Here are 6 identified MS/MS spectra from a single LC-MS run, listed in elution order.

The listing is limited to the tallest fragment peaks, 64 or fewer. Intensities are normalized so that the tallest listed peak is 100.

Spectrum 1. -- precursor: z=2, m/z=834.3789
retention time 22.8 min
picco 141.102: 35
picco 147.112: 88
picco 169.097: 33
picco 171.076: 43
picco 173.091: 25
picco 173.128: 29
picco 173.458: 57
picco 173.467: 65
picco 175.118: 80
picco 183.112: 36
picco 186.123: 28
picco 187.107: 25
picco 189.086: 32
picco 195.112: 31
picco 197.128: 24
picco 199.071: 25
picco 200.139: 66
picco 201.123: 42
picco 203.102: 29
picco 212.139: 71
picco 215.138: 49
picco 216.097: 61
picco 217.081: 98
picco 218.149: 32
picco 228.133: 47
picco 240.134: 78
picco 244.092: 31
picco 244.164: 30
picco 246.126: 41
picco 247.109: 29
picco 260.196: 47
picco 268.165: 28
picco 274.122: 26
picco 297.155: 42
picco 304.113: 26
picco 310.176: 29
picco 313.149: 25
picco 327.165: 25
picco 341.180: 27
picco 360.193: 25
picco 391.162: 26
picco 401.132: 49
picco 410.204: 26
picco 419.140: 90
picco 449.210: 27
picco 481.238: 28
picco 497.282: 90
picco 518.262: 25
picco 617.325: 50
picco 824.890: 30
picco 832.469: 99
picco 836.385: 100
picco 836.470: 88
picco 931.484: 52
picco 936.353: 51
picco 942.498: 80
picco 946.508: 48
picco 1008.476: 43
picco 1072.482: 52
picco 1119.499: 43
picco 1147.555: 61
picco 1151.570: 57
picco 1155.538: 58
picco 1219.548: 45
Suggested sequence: TTM[Oxidation]VFGQM[Oxidation]NEPPGAR
Chance of being right: 90%
Calculated monoisotopic mass: 1666.7443 Da
Intensity explained: 12%
Residues the ladder does not order: M3-V4, G6-E10, P11-A14
Fragment matches:
m/z 175.118: y(1)
m/z 497.282: y(5)
m/z 1072.482: y(10)
m/z 1219.548: y(11)
m/z 203.102: b(2)
m/z 449.210: b(4)
m/z 1008.476: y(10)-CH4SO

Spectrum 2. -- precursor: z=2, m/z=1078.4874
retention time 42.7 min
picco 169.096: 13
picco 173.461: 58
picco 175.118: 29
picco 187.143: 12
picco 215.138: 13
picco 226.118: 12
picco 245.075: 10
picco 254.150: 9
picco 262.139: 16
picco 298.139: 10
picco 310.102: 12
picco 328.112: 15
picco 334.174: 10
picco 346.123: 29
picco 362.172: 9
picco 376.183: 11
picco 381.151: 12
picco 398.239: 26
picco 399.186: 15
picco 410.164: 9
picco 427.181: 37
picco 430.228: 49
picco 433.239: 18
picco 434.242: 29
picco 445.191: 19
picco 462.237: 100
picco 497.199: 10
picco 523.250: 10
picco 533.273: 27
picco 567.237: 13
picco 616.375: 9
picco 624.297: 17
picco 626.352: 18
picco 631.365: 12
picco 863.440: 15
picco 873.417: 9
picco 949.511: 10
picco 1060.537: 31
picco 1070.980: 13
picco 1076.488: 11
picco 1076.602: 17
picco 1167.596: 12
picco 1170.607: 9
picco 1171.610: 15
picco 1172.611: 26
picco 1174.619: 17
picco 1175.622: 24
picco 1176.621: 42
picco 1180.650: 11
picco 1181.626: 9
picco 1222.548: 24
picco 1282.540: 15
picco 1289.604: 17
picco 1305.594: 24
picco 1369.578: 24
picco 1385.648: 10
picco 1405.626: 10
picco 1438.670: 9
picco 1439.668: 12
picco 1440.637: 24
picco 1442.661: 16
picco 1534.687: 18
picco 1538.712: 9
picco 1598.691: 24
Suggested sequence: EDTVISAASC[Carbamidomethyl]TTNC[Carbamidomethyl]LAPM[Oxidation]AK
Chance of being right: 90%
Calculated monoisotopic mass: 2154.9595 Da
Intensity explained: 33%
Residues the ladder does not order: E1-D2, S6-A7, C10-L15, P17-K20
Fragment matches:
m/z 462.237: y(4)
m/z 533.273: y(5)
m/z 1282.540: y(11)
m/z 1369.578: y(12)
m/z 1440.637: y(13)
m/z 1598.691: y(15)
m/z 245.075: b(2)
m/z 346.123: b(3)
m/z 445.191: b(4)
m/z 398.239: y(4)-CH4SO
m/z 1305.594: y(12)-CH4SO
m/z 1534.687: y(15)-CH4SO
m/z 328.112: b(3)-H2O
m/z 427.181: b(4)-H2O

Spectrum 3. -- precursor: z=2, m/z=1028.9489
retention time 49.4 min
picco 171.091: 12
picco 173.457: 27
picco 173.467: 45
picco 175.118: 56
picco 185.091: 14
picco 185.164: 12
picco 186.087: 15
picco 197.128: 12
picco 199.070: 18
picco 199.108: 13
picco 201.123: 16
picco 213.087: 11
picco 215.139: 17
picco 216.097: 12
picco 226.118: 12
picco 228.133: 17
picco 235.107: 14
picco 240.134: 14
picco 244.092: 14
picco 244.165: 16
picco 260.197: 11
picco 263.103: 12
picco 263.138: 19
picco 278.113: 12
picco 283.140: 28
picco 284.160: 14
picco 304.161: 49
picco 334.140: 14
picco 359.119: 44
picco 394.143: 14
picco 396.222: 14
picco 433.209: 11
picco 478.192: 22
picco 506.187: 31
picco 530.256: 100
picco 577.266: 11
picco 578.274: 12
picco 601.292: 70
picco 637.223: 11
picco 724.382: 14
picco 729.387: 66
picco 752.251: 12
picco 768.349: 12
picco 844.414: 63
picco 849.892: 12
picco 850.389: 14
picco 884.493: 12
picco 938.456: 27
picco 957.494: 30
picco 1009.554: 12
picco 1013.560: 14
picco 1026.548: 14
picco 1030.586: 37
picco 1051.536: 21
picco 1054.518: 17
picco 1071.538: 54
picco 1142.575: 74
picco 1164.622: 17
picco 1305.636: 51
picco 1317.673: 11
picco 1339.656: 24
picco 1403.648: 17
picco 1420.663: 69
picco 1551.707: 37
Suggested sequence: GDADFMDYANIDKAPEER
Chance of being right: 99%
Calculated monoisotopic mass: 2055.8844 Da
Intensity explained: 63%
Residues the ladder does not order: G1-A3, P15-E16
Fragment matches:
m/z 175.118: y(1)
m/z 304.161: y(2)
m/z 530.256: y(4)
m/z 601.292: y(5)
m/z 729.387: y(6)
m/z 844.414: y(7)
m/z 957.494: y(8)
m/z 1071.538: y(9)
m/z 1142.575: y(10)
m/z 1305.636: y(11)
m/z 1420.663: y(12)
m/z 1551.707: y(13)
m/z 849.892: y(14)²⁺
m/z 244.092: b(3)
m/z 359.119: b(4)
m/z 506.187: b(5)
m/z 637.223: b(6)
m/z 752.251: b(7)
m/z 1054.518: y(9)-NH3
m/z 1403.648: y(12)-NH3
m/z 216.097: a(3)
m/z 478.192: a(5)
m/z 186.087: internal AN
m/z 228.133: internal NI
m/z 235.107: internal YA
m/z 263.103: internal DF
m/z 334.140: internal ADF
m/z 394.143: internal DFM
m/z 850.389: y(14)²⁺ iso1

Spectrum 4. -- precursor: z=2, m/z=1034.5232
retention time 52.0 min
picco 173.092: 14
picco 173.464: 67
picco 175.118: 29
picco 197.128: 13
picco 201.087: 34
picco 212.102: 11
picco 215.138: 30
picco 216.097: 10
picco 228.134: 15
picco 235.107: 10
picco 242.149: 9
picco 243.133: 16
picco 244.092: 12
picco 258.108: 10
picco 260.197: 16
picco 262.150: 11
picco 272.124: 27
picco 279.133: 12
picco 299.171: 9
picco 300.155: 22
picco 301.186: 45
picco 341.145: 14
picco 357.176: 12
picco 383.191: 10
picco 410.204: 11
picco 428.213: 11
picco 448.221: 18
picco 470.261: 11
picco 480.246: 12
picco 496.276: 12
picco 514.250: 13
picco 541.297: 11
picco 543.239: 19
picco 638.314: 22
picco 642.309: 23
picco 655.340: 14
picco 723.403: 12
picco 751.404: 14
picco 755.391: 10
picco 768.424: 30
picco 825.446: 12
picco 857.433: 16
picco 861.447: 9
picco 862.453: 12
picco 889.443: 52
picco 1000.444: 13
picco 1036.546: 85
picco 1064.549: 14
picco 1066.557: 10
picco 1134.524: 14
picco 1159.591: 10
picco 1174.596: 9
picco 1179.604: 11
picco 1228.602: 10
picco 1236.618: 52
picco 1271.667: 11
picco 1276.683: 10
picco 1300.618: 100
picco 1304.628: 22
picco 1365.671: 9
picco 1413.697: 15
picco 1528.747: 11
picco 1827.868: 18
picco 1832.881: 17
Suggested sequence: AGLGELNLPANEPGSSIM[Oxidation]PGK
Chance of being right: 90%
Calculated monoisotopic mass: 2067.0307 Da
Intensity explained: 41%
Residues the ladder does not order: A1-L3, P9-E12, P13-I17, P19-K21
Fragment matches:
m/z 301.186: y(3)
m/z 448.221: y(4)
m/z 889.443: y(9)
m/z 1300.618: y(13)
m/z 1413.697: y(14)
m/z 242.149: b(3)
m/z 299.171: b(4)
m/z 428.213: b(5)
m/z 541.297: b(6)
m/z 655.340: b(7)
m/z 768.424: b(8)
m/z 1179.604: b(12)
m/z 825.446: y(9)-CH4SO
m/z 1236.618: y(13)-CH4SO
m/z 410.204: b(5)-H2O
m/z 638.314: b(7)-NH3
m/z 751.404: b(8)-NH3
m/z 228.134: internal GLG
m/z 300.155: internal LGE
m/z 341.145: internal NEP
m/z 357.176: internal ELN
m/z 470.261: internal ELNL

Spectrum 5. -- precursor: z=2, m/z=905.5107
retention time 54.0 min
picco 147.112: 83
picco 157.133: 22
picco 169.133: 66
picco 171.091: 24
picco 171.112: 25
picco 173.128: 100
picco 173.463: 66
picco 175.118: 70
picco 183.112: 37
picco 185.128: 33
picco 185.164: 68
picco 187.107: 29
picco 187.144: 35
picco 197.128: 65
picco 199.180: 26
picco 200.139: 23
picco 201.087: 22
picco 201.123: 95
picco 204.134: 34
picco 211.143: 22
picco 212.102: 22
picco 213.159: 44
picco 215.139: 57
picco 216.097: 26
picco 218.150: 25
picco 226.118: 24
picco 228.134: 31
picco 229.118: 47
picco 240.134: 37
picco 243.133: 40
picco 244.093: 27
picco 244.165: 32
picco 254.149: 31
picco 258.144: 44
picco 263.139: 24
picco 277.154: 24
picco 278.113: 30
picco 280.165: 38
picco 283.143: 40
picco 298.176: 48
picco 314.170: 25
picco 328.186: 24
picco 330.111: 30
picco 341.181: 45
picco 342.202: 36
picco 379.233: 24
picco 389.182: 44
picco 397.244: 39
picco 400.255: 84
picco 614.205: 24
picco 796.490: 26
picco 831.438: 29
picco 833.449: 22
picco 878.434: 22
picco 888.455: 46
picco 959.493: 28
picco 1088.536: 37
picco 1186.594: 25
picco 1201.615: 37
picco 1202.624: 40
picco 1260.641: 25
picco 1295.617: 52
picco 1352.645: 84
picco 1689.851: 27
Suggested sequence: VIPVTVIEAGPC[Carbamidomethyl]TVVQK
Chance of being right: 90%
Calculated monoisotopic mass: 1809.0070 Da
Intensity explained: 18%
Residues the ladder does not order: V1-I2, P3-V6, P11-Q16
Fragment matches:
m/z 147.112: y(1)
m/z 831.438: y(7)
m/z 888.455: y(8)
m/z 959.493: y(9)
m/z 1088.536: y(10)
m/z 1201.615: y(11)
m/z 213.159: b(2)
m/z 258.144: y(2)-NH3
m/z 185.164: a(2)
m/z 1202.624: y(11) iso1

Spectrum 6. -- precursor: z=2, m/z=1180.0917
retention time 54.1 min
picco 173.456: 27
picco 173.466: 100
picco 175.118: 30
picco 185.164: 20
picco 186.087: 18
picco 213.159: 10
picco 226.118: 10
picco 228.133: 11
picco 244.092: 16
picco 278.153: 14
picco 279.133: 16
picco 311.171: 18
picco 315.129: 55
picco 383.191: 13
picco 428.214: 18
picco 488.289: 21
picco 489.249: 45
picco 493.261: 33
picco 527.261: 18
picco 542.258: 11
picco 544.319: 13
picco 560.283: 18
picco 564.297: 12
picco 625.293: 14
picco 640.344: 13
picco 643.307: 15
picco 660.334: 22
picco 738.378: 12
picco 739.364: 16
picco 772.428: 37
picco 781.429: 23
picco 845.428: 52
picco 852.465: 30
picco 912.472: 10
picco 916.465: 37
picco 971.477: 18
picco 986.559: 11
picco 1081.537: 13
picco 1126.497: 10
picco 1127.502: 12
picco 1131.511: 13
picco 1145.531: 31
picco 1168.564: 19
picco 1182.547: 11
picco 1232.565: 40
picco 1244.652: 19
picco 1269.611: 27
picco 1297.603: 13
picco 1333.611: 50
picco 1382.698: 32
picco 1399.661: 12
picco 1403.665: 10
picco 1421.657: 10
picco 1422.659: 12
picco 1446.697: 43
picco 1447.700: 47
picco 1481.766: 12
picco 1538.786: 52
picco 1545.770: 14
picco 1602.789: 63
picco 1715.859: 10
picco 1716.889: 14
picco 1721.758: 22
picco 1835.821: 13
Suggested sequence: ANEINTIGVLTSGGDAPGM[Oxidation]NAAIR with an M+1 precursor
Chance of being right: 90%
Calculated monoisotopic mass: 2357.1645 Da
Intensity explained: 56%
Residues the ladder does not order: A1-N2, G13-D15, P17-M19, N20-I23
Fragment matches:
m/z 175.118: y(1)
m/z 544.319: y(5)
m/z 845.428: y(8)
m/z 916.465: y(9)
m/z 1145.531: y(12)
m/z 1232.565: y(13)
m/z 1333.611: y(14)
m/z 1446.697: y(15)
m/z 1545.770: y(16)
m/z 1602.789: y(17)
m/z 1715.859: y(18)
m/z 186.087: b(2)
m/z 315.129: b(3)
m/z 428.214: b(4)
m/z 542.258: b(5)
m/z 643.307: b(6)
m/z 912.472: b(9)
m/z 781.429: y(8)-CH4SO
m/z 852.465: y(9)-CH4SO
m/z 1081.537: y(12)-CH4SO
m/z 1168.564: y(13)-CH4SO
m/z 1269.611: y(14)-CH4SO
m/z 1382.698: y(15)-CH4SO
m/z 1481.766: y(16)-CH4SO
m/z 1538.786: y(17)-CH4SO
m/z 625.293: b(6)-H2O
m/z 738.378: b(7)-H2O
m/z 739.364: b(7)-NH3
m/z 226.118: internal APG
m/z 244.092: internal GDA
m/z 1447.700: y(15) iso1

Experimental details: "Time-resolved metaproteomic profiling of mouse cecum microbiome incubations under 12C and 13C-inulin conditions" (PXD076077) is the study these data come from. Mouse cecal microbial communities were incubated anaerobically in diluted medium with inulin, either unlabeled or uniformly 13C-labeled, to trace substrate assimilation into proteins by proteomic stable isotope probing. Samples were taken over a 24-hour time course (0–24 h) with biological replicates and analysed by label-free metaproteomics. The peptides come from proteins digested with trypsin. Mass spectrometer: Orbitrap Fusion. Fragmentation method: HCD.